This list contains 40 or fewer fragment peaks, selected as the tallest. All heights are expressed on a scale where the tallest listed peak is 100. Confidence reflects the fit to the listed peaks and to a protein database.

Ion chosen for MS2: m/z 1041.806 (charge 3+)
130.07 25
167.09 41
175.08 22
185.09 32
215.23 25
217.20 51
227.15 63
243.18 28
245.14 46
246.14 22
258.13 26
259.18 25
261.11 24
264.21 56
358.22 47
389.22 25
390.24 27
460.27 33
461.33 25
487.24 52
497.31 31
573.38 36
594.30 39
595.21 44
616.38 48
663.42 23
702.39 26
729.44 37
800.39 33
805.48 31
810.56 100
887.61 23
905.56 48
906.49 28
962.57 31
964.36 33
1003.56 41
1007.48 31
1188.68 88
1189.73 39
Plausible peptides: no peptide assigned
Neutral mass: 3122.396 Da

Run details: The sample derives from Mus musculus. Spectrometer: Orbitrap Fusion Lumos. Low-resolution MS/MS; allow 0.5 m/z on fragment masses.